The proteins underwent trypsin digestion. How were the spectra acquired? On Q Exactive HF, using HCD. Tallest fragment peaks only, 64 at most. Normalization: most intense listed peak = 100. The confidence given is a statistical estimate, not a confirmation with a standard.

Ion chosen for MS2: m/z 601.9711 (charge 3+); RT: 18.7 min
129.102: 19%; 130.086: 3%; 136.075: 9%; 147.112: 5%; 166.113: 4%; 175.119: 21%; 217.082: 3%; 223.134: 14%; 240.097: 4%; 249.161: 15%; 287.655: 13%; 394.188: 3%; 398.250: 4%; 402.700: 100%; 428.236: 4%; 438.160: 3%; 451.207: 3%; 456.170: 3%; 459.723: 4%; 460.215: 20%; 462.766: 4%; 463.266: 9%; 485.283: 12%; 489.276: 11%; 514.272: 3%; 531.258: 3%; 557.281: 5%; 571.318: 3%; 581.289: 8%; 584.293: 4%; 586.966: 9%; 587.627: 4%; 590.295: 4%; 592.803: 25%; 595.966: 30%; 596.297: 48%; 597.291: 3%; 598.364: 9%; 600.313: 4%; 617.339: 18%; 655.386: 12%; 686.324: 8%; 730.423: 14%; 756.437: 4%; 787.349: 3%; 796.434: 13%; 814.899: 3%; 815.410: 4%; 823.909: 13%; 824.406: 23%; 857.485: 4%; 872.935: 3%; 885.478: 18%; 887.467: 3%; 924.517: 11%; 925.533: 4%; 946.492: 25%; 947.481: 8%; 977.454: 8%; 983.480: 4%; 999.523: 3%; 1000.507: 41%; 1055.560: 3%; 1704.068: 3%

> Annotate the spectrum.
y6^2+ (402.700), p-NH3^3+ (596.297), b9 (1000.507), p-H2O^3+ (595.966), y14^2+ (824.406), y1 (175.119), y7^2+ (460.215), b8 (885.478), y3^2+ (223.134), y4^2+ (287.655), b6 (655.386), b4 (485.283), b5 (598.364), y5-NH3 (686.324), y4-NH3 (557.281), b9-NH3 (983.480), b3 (398.250), a8 (857.485), b7 (756.437), y3-NH3 (428.236), y2^2+ (166.113), y6-NH3^2+ (394.188), y7-H2O^2+ (451.207), int N(+0.98)T (217.082)

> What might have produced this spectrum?
RLQSIGTEN(+0.98)TEENRR (fairly high)

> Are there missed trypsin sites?
Yes: after R1 and R14 (2 in all).

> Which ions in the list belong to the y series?
y1, y2, y3, y4, y6, y7 and y14.